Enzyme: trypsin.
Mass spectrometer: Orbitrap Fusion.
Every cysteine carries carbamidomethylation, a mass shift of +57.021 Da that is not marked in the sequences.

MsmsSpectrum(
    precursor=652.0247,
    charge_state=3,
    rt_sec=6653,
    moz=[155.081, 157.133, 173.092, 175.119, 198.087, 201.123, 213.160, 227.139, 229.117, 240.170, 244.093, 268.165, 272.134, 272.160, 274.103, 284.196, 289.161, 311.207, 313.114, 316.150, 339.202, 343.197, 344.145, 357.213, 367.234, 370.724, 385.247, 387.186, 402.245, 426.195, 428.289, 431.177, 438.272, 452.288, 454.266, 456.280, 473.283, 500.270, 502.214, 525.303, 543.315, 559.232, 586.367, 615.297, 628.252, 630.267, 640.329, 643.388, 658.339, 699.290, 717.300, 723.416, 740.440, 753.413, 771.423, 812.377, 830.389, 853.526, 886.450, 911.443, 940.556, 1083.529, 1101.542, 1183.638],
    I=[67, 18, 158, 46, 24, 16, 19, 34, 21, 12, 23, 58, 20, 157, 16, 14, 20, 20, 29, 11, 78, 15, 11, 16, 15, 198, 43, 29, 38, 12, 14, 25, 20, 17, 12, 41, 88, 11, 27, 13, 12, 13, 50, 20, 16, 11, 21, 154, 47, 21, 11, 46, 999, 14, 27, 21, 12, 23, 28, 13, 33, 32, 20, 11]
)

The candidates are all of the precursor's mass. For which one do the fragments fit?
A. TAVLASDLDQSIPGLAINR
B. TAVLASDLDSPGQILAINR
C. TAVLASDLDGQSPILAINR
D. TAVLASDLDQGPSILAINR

Candidate A: TAVLASDLDQSIPGLAINR.

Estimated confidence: high
Assigned peaks:
740.440	y7
370.724	y7^2
173.092	b2
272.160	b3
643.388	y6
473.283	y4
339.202	PGLA internal
155.081	b2-H2O
268.165	IPG internal
586.367	y5
658.339	b7
175.119	y1
723.416	y7-NH3
385.247	b4
456.280	b5
402.245	y3
940.556	y9
1083.529	b11-H2O
387.186	LASD internal
886.450	b9
771.423	b8
431.177	SDLD internal
853.526	y8
244.093	DQ internal
640.329	b7-H2O
229.117	DL internal
1101.542	b11
272.134	y2-NH3
438.272	b5-H2O
289.161	y2
213.160	VL internal
452.288	PGLAI internal
201.123	SI internal
274.103	ASD internal
367.234	b4-H2O
753.413	b8-H2O
428.289	a5
284.196	AVL internal
525.303	b6-H2O
543.315	b6
316.150	SDL internal
344.145	DLD internal
1183.638	y11